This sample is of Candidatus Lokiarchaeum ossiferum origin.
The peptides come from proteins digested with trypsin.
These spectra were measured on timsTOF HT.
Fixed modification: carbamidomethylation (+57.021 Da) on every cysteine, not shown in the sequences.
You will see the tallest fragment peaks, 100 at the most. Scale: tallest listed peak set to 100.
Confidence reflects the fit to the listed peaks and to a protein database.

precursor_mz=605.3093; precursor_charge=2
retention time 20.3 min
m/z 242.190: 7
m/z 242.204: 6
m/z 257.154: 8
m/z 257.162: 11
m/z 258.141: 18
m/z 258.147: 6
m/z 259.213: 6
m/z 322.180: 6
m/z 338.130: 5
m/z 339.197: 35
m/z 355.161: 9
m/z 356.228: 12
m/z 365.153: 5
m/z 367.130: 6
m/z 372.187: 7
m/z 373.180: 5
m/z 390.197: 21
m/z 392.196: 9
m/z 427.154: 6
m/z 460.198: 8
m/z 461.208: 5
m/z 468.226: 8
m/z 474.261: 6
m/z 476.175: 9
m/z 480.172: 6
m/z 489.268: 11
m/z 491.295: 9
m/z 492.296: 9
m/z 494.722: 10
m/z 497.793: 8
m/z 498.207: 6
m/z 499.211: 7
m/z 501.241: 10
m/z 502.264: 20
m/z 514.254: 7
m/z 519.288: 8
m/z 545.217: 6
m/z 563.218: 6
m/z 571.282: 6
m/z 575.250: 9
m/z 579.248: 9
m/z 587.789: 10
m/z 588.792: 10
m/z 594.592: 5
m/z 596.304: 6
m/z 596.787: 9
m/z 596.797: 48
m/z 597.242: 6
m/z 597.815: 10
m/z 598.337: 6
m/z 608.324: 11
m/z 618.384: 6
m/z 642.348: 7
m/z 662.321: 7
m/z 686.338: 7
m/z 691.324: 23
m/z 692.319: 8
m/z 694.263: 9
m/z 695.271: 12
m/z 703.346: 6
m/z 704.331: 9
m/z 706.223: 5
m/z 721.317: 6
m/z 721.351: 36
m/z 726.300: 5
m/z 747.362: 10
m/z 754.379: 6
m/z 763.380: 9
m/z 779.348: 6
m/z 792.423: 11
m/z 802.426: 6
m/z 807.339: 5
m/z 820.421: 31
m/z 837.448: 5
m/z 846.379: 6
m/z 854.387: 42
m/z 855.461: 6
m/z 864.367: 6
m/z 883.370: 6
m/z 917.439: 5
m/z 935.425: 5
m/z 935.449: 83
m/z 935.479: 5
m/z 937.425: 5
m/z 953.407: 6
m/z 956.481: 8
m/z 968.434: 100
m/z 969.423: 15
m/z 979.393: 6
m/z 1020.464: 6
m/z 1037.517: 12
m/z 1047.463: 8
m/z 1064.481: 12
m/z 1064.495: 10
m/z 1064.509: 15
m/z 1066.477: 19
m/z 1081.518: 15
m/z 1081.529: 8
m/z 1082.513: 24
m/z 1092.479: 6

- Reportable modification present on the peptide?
  None.

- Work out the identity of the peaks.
  y3 +DQK 390.197, y4 +V 489.268, y6 +SD 691.324, y7 +Y 854.387, y8 +N 968.434, y9 +L 1081.518, b2 +KL 242.190, b3 +N 356.228, b4 +Y 519.288, b6 +SD 721.351, b7 +V 820.421, b8 +D 935.449, b8++ 468.226, y2-H2O 257.162, y2-NH3 258.147, y3-H2O 372.187, y9-NH3 1064.495, b3-NH3 339.197, b4-NH3 502.264, b6-H2O 703.346, b6-NH3 704.331, b8-H2O 917.439, a4 491.295, a7 792.423, p-H2O++ 596.304, p-NH3++ 596.797, int NYSD 480.172

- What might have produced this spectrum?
  1. KLNYSDVDQK, probability 0.99

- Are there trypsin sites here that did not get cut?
  1 in total, after K1.